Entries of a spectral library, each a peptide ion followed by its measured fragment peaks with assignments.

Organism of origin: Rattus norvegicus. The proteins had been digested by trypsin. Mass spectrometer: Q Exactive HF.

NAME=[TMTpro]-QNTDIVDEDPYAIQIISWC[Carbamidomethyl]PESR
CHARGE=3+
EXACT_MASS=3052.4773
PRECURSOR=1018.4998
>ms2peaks
116.070=3
136.075=6 imm(Y)
157.133=3
159.091=2 imm(W)
175.119=6 y(1)
214.155=5 internal-IQ-CO
215.102=3 internal-VD
233.128=26 internal-PY-CO
242.149=10 internal-IQ
245.076=5 internal-DE
261.123=19 internal-PY
262.151=14 y(2)
313.186=4 internal-AIQ
332.160=26 internal-PYA
342.093=2 internal-DED-H2O
355.233=3 internal-IQI
360.103=8 internal-DED
373.194=3
376.150=5 internal-DPY
417.249=3
433.272=7 b(1)
445.244=4 internal-PYAI
447.187=5 internal-DPYA
457.156=3 internal-DEDP
459.171=9 internal-VDED
471.219=9 y(4)-NH3
488.246=27 y(4)
547.315=5 b(2)
573.302=6 internal-PYAIQ
631.249=5 y(5)-NH3
648.276=39 y(5)
648.361=7 b(3)
686.387=3 internal-PYAIQI
691.255=3
763.390=57 b(4)
834.355=29 y(6)
848.477=5 a(5)
876.473=68 b(5)
921.387=68 y(7)
975.542=54 b(6)
1016.454=3 y(8)-H2O
1034.471=66 y(8)
1090.568=22 b(7)
1147.555=34 y(9)
1219.611=25 b(8)
1257.603=4 y(10)-H2O
1258.589=7 y(10)-NH3
1275.614=39 y(10)
1316.624=15 b(9)-H2O
1334.638=100 b(9)
1388.698=19 y(11)
1413.678=3 b(10)-H2O
1431.691=42 b(10)
1459.734=10 y(12)
1548.747=3
1566.762=2 a(11)
1576.744=4 b(11)-H2O
1594.754=9 b(11)
1622.797=3 y(13)
1647.779=3 b(12)-H2O
1665.791=13 b(12)
1719.850=8 y(14)
1778.875=3 b(13)
2020.016=3 b(15)
//
Probability correct: 0.99

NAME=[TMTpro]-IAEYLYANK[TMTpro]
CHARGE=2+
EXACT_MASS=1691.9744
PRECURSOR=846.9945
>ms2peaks
110.071=5
120.081=5
136.076=5 imm(Y)
138.055=2
159.092=1
175.119=2
176.159=1
179.169=2
230.170=14
232.177=5
233.180=9
304.230=2
305.214=24 intact tag
323.225=8
348.256=2
364.150=3 internal-AEY
388.288=9
390.303=18 a(1)
418.298=37 b(1)
451.319=22 y(1)
477.234=2 internal-AEYL
489.335=16 b(2)
548.336=2 y(2)-NH3
565.362=24 y(2)
590.382=6 a(3)
618.378=36 b(3)
636.400=30 y(3)
639.326=2
643.343=2
753.448=9 a(4)
781.441=46 b(4)
799.463=34 y(4)
825.483=1
837.991=2 p-H2O(2+)
866.529=7 a(5)
894.525=49 b(5)
912.546=17 y(5)
915.474=2
971.491=2
1029.594=7 a(6)
1043.512=2
1057.588=31 b(6)
1075.611=15 y(6)
1099.545=2
1114.551=3
1118.562=2
1128.626=19 b(7)
1204.653=8 y(7)
1214.678=1 a(8)
1242.670=7 b(8)
1260.680=4
1275.690=19 y(8)
1299.673=2
1306.696=2
1388.776=4
1460.811=4
1463.820=4
1488.824=3
1514.824=7
1518.834=12
1531.846=51
1535.858=60
1675.953=6
1692.983=100 p
//
Probability correct: 0.99

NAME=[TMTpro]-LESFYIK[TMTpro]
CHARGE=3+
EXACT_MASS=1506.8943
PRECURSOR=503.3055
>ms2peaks
110.071=12
119.049=5
120.081=57 imm(F)
136.076=90 imm(Y)
159.092=3
213.087=5
230.170=7
232.177=2
233.180=5
249.160=6
283.144=2
305.214=15 intact tag
323.225=2
348.257=3
388.287=4
390.304=9 a(1)
404.282=4
418.298=31 b(1)
440.283=5
450.317=2
451.320=100 y(1)
459.288=2
461.305=2
475.320=7
489.335=3
532.342=3
546.358=5
547.340=22 b(2)
548.373=12
551.282=6
562.352=3
564.404=45 y(2)
567.310=6
579.378=2
606.378=6 a(3)
616.363=26 b(3)-H2O
634.373=54 b(3)
675.437=2
680.393=4
727.468=11 y(3)
735.436=4
753.447=26 a(4)
763.431=17 b(4)-H2O
778.409=9
781.442=48 b(4)
792.427=6
795.470=3
799.482=3
847.463=8
905.508=10
916.510=7 a(5)
928.611=3
944.505=13 b(5)
956.606=22
1014.573=3
1023.599=2
1026.608=2
1041.695=3
1042.567=7
1069.691=6
1183.733=7
1235.674=2
1381.845=2
1395.813=2
//
Probability correct: 0.98

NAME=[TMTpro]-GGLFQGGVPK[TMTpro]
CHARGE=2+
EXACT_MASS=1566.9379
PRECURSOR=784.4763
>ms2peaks
110.071=4
120.081=2 imm(F)
143.118=2
230.170=14
232.177=5
233.180=9
305.214=12 intact tag
311.172=3 internal-GGVP
323.225=5
348.257=7
362.236=6 b(1)
388.236=4
388.288=7
392.249=3
419.258=7 b(2)
433.273=3
451.320=17 y(1)
504.347=8 a(3)
520.305=3
532.342=17 b(3)
547.370=3
548.373=96 y(2)
552.368=3
619.374=5
637.400=6
647.441=5 y(3)
651.415=5 a(4)
679.410=19 b(4)
696.437=2
704.463=5 y(4)
718.441=3
732.458=5
734.453=6
739.361=2
761.484=15 y(5)
765.459=2
779.474=4 a(5)
803.495=4
807.469=19 b(5)
831.505=13
832.451=2
836.499=5 a(6)
860.445=4
864.493=8 b(6)
872.516=3 y(6)-NH3
889.542=5 y(6)
893.517=2 a(7)
921.511=39 b(7)
931.554=5
949.580=3
992.585=24 a(8)
1015.506=3
1020.580=56 b(8)
1036.611=6 y(7)
1134.664=2
1263.747=4
1335.782=3
1338.792=4
1389.793=6
1392.808=5
1406.816=50
1410.828=57
1549.926=5
1567.951=100 p
//
Probability correct: 0.99